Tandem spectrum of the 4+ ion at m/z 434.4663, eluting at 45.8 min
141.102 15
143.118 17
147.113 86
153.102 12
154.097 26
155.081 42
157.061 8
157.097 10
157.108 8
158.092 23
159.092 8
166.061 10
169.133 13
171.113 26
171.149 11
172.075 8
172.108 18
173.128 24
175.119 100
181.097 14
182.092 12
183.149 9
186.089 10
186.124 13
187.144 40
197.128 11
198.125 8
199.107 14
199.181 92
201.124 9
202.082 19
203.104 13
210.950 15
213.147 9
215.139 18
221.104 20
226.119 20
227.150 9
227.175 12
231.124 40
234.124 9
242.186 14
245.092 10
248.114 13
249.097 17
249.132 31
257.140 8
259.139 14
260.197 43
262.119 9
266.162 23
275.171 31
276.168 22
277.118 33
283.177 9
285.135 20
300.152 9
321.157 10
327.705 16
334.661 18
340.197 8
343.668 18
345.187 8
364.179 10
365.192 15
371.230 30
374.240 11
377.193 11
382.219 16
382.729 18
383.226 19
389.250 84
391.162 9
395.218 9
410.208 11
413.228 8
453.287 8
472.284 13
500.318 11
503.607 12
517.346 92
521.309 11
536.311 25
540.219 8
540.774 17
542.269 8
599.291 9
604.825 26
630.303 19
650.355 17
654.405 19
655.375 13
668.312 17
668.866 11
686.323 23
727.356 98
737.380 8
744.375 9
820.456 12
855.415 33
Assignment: KHFEGSPTNSNFELK (99%)
Modifications: none
Elemental formula: C77H115N21O25
Monoisotopic mass: 1733.8373 Da
Error: -0.7 ppm
Matched intensity: 20%
Order not shown by the fragments: K1-H2, P7-N9, F12-E13
Assignments: 147.113 is y1, 242.186 is y2-H2O, 249.132 is b2-NH3, 260.197 is y2, 266.162 is b2, 300.152 is b5++, 334.661 is b6-H2O++, 343.668 is b6++, 371.230 is y3-H2O, 395.218 is b3-H2O, 413.228 is b3, 536.311 is y4, 542.269 is b4, 599.291 is b5, 650.355 is y5, 668.312 is b6-H2O, 686.323 is b6, 737.380 is y6

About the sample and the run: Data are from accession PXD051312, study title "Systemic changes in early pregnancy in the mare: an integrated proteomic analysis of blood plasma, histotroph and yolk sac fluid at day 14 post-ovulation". Sample from Equus caballus. Digestion of the proteins employed trypsin. The peptide ions were fragmented by HCD.